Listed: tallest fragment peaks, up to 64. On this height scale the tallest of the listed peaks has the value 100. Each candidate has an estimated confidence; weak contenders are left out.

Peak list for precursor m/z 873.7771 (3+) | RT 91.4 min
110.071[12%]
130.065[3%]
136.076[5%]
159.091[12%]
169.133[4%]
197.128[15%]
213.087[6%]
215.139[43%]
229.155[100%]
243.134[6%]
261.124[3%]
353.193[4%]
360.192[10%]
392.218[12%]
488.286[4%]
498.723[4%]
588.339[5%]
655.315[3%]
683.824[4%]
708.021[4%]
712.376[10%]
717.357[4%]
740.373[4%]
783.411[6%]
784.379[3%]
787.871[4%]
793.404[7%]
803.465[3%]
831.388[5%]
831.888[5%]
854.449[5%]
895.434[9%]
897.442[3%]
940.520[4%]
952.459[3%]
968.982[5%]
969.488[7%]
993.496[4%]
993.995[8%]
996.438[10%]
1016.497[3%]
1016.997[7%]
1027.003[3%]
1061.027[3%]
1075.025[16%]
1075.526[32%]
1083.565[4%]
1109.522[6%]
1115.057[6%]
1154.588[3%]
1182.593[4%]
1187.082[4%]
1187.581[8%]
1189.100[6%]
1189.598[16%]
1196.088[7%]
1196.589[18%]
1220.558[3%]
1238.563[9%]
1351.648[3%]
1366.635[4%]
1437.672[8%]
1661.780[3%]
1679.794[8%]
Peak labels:
229.155,y2 +PL
392.218,y3 +Y
588.339,y5 +PV
803.465,y7 +SK
940.520,y8 +H
1189.100,y21 2+
243.134,b2 +EL
897.442,b8
1238.563,b11 +PED
1351.648,b12 +L
1679.794,b15 +WAA
1016.497,b18 2+ +HSK
1196.088,b21 2+ +PVY
1220.558,b11-H2O
1661.780,b15-H2O
831.888,b15-NH3 2+
1187.082,b21-H2O 2+
1187.581,b21-NH3 2+
215.139,a2
169.133,int(PV-CO)
197.128,int(PV)
213.087,int(PD)
261.124,int(YP)
353.193,int(HSK)
360.192,int(PVY)
488.286,int(KPVY)
655.315,int(PDANTR)
110.071,imm. H
136.076,imm. Y
159.091,imm. W
1016.997,b18 2+ isotope
1189.598,y21 2+ isotope
1196.589,b21 2+ isotope
Proposed peptide: ELPDANTRPEDLWAAHSKPVYPL, probable
Chemical formula: C119H179N31O36; Monoisotopic mass: 2618.3129 Da; Intensity explained: 64%; Measured neutral mass: 2618.309 Da; Stretches of unproven order: E1-L2, P3-R8, P9-D11, W13-A15, S17-K18, P19-V20, P22-L23

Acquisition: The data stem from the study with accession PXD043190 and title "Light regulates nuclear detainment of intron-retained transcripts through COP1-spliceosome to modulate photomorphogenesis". Sample source (organism): Arabidopsis thaliana. Conditions of this sample: genotype: DCS3 overexpression (HA tag); treatment: immunoprecipitation bait DCS3 (HA tag). Digestion: trypsin. Fragmentation was carried out by HCD, with Orbitrap Fusion as the instrument.